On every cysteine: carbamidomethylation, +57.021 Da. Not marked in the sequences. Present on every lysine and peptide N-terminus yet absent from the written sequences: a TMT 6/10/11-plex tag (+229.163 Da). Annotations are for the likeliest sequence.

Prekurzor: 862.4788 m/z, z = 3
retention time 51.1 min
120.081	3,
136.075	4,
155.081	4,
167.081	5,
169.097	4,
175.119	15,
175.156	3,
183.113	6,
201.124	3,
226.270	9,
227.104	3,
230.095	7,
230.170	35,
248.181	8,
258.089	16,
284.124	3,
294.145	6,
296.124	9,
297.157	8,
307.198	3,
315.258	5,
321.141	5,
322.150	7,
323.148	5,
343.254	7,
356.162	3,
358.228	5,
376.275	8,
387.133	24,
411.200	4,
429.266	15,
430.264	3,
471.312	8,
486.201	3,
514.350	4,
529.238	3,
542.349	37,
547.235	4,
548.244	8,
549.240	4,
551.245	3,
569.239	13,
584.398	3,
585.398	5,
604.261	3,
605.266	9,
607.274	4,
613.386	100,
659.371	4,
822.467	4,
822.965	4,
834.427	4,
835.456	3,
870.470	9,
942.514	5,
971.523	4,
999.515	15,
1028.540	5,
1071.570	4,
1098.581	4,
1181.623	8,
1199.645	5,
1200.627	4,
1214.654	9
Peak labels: y1 = 175.119, y5 = 659.371, y11(2+) = 822.467, b1 = 343.254, b2 = 471.312, b3 = 584.398, b6 = 942.514, b13(2+) = 1028.540, a1 = 315.258, whole tag = 230.170, y11(2+) isotope = 822.965
Matches:
#1 LQLNEDELKQQEELIER | highly likely, 90%
Monoisotopic mass: 2584.4114 Da
Precursor mass error: +1.2 ppm
Intensity explained: 17%
Backbone bonds with an ion: 7 of 16
Protein: Polypeptide N-acetylgalactosaminyltransferase 4 (GALNT4, Q8N4A0)
Protein positions: 83-99
Organism: Homo sapiens
Stretches of unproven order: N4-D6, E7-E12, L14-E16

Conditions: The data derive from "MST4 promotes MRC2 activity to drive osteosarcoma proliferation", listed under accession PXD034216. Material from Homo sapiens was analysed. Conditions of this sample: strain: SaOS-2; material: osteosarcoma cells; tmt mix: MST4 overexpression and empty vector control, three replicates each. Digestion: trypsin. Measured on Orbitrap Fusion (HCD).